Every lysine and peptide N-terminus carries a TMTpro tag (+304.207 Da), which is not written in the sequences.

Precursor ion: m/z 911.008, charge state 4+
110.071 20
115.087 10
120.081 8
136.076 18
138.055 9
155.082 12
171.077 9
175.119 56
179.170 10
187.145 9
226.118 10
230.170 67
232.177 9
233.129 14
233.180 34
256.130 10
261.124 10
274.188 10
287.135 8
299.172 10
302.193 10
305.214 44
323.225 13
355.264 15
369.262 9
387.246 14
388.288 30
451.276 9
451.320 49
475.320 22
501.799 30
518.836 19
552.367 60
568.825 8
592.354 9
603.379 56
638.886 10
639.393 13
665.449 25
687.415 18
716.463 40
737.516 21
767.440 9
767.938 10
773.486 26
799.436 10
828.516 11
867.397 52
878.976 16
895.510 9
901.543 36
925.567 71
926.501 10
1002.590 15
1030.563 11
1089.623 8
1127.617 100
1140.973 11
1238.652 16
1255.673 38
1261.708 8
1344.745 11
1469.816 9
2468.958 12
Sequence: KLGEM[Oxidation]WNNLNDSEKQPYITK [90%]
Modifications: oxidation on M5
Formula: C138[13C]28H266N32[15N]8O47S
Matched intensity: 33%
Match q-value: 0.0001
Order not shown by the fragments: L2-E4, W6-N8, L9-Q15
Assignments: y1 451.320 | y2 552.367 | y3 665.449 | y4 828.516 | y5 925.567 | b1 737.516 | b1++ 369.262 | b4++ 518.836 | b5++ 592.354 | b8++ 799.436 | b18+++ 1030.563 | y14-H2O++ 1127.617 | imm(Y) 136.076 | intact tag 305.214

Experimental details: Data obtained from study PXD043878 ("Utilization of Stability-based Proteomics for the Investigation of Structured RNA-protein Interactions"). The sample analysed here came from Homo sapiens. The sample: strain: LNCaP; material: nuclear lysate. enzyme=trypsin. Mass spectrometer: Orbitrap Exploris 480. Fragmentation method: HCD.